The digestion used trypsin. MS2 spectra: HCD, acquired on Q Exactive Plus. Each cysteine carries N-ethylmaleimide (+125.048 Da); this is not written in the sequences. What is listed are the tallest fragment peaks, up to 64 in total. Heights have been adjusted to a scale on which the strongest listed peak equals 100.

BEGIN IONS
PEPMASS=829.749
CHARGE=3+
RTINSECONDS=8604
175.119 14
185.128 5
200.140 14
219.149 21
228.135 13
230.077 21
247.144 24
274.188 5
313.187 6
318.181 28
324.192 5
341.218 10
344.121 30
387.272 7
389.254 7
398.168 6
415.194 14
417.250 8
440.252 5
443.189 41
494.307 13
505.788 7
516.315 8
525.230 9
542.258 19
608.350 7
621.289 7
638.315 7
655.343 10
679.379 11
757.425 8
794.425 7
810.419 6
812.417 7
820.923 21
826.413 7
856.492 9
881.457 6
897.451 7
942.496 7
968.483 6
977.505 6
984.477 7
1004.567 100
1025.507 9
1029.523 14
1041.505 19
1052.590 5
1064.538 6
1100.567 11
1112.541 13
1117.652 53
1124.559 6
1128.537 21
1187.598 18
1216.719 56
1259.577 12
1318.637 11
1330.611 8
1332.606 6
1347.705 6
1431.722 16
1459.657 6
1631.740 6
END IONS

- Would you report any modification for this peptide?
  Yes. Modification entry: oxidation on M19.

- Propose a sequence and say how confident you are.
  {"VFAVSGPVVTAEAMSGSAM[+15.9949]YELVR": 0.90, "VFAVSGPVVTAEAM[+15.9949]SGSAMYELVR": 0.10}

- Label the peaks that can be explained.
  175.119 -> y(1) | 219.149 -> a(2) | 247.144 -> b(2) | 274.188 -> y(2) | 318.181 -> b(3) | 387.272 -> y(3) | 389.254 -> a(4) | 417.250 -> b(4) | 516.315 -> y(4) | 621.289 -> y(11)-H2O²⁺ | 679.379 -> y(5) | 757.425 -> b(8) | 826.413 -> y(6) | 856.492 -> b(9) | 897.451 -> y(7) | 977.505 -> y(9)-CH4SO | 984.477 -> y(8) | 1041.505 -> y(9) | 1064.538 -> y(10)-CH4SO | 1112.541 -> y(22)-NH3²⁺ | 1128.537 -> y(10) | 1259.577 -> y(11) | 1330.611 -> y(12) | 1459.657 -> y(13) | 1631.740 -> y(15)

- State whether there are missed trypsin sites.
  Missed cleavages: none.

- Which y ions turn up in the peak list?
  y1, y2, y3, y4, y5, y6, y7, y8, y9, y10, y11, y12, y13 and y15.